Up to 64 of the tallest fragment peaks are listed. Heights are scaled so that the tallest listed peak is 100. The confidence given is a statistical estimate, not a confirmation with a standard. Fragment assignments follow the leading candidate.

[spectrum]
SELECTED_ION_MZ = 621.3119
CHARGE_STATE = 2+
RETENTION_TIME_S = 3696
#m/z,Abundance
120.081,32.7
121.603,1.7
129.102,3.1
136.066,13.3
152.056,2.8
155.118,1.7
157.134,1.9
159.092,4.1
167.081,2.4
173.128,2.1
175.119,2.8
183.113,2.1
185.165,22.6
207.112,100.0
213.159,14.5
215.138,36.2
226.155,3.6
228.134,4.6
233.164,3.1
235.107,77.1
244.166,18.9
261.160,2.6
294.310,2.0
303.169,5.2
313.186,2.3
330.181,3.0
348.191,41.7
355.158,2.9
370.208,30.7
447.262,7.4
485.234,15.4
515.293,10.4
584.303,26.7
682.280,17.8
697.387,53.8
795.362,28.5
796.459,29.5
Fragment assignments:
m/z 244.166: y2
m/z 682.280: y6
m/z 795.362: y7
m/z 235.107: b2
m/z 348.191: b3
m/z 447.262: b4
m/z 129.102: y1-H2O
m/z 226.155: y2-H2O
m/z 313.186: y3-H3PO4
m/z 370.208: y4-H3PO4
m/z 485.234: y5-H3PO4
m/z 584.303: y6-H3PO4
m/z 697.387: y7-H3PO4
m/z 796.459: y8-H3PO4
m/z 330.181: b3-H2O
m/z 207.112: a2
m/z 185.165: internal LV-CO
m/z 213.159: internal LV
m/z 233.164: internal FL-CO
m/z 261.160: internal FL
m/z 120.081: imm F
Peptide candidates:
#1 SFLVIVDGS[Phospho]PK, secure, 99%
Elemental formula: C54H89N12O19P
Calculated monoisotopic mass: 1240.6105 Da
Error: -1.0 ppm
Explained intensity: 85%
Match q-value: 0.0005
Measured neutral mass: 1240.609 Da
Stretches of unproven order: S1-F2, V6-S9, P10-K11

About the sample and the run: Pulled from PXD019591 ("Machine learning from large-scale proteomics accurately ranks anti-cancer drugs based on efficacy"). The sample was prepared from Homo sapiens. The sample: material: cancer cell line. Digestion protease: trypsin. Acquisition instrument: Q Exactive Plus.